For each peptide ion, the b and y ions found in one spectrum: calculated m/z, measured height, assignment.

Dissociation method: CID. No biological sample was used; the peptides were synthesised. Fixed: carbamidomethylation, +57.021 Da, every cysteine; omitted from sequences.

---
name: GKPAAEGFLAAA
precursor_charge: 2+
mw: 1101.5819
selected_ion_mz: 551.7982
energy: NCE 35
Mz: [161.092, 186.124, 232.129, 283.176, 345.213, 354.214, 379.695, 425.251, 436.237, 471.756, 492.282, 507.274, 523.287, 611.315, 678.346, 749.383, 758.383, 820.420, 871.467, 917.473, 942.504, 1013.541]
y: [7, 39, 8, 3, 7, 7, 3, 28, 11, 26, 71, 85, 68, 4, 18, 11, 33, 1, 49, 100, 97, 4]
annotation: ["y2", "b2", "y3", "b3", "y4", "b4", "b8^2+", "b5", "b9^2+", "b10^2+", "y5", "b11^2+", "y11^2+", "b7", "y7", "y8", "b8", "y9", "b9", "y10", "b10", "b11"]

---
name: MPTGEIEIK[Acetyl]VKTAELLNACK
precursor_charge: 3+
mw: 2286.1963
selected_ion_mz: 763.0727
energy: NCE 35
Mz: [307.143, 330.148, 378.181, 387.170, 459.739, 492.223, 510.263, 516.212, 521.268, 570.802, 574.311, 605.308, 623.845, 629.296, 634.850, 685.373, 708.898, 718.392, 720.892, 785.413, 829.961, 841.955, 847.434, 871.423, 886.503, 898.497, 918.471, 951.024, 955.519, 979.535, 991.037, 1019.519, 1030.059, 1041.529, 1071.053, 1078.585, 1140.597, 1147.614, 1246.682]
y: [5, 5, 4, 1, 1, 11, 1, 7, 4, 4, 13, 12, 5, 7, 3, 9, 20, 16, 8, 4, 18, 3, 12, 7, 45, 4, 14, 18, 4, 64, 5, 36, 100, 14, 8, 79, 13, 8, 4]
annotation: ["y2", "b3", "y3", "b4", "y8^2+", "y4", "y9^2+", "b5", "b9^2+", "b10^2+", "y10^2+", "y5", "y11^2+", "b6", "b11^2+", "b12^2+", "y12^2+", "y6", "b13^2+", "b14^2+", "y14^2+", "b15^2+", "y7", "b8", "y15^2+", "b16^2+", "y8", "y16^2+", "b17^2+", "y17^2+", "b18^2+", "y9", "y18^2+", "b9", "b19^2+", "y19^2+", "b10", "y10", "y11"]

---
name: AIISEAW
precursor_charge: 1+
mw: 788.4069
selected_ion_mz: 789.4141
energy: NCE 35
Mz: [276.134, 298.213, 385.245, 405.177, 492.209, 514.287, 585.324, 605.293, 718.377]
y: [4, 7, 6, 6, 14, 30, 100, 13, 35]
annotation: ["y2", "b3", "b4", "y3", "y4", "b5", "b6", "y5", "y6"]

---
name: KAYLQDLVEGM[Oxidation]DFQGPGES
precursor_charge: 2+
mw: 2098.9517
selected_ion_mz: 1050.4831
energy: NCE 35
Mz: [363.203, 389.167, 446.188, 476.287, 574.247, 604.345, 719.372, 721.315, 763.863, 832.456, 836.342, 856.403, 904.930, 931.525, 933.441, 983.378, 997.962, 1040.399, 1060.567, 1117.589, 1169.442, 1264.624, 1268.510, 1379.651, 1381.594, 1496.621, 1526.720, 1624.680, 1654.778, 1711.800, 1737.764, 1900.827]
y: [2, 13, 28, 4, 11, 7, 13, 9, 2, 31, 8, 4, 3, 100, 10, 13, 54, 24, 29, 7, 65, 23, 21, 15, 8, 8, 25, 5, 69, 30, 5, 3]
annotation: ["b3", "y4", "y5", "b4", "y6", "b5", "b6", "y7", "b13^2+", "b7", "y8", "b15^2+", "b16^2+", "b8", "b17^2+", "y9", "b18^2+", "y10", "b9", "b10", "y11", "b11", "y12", "b12", "y13", "y14", "b13", "y15", "b14", "b15", "y16", "y17"]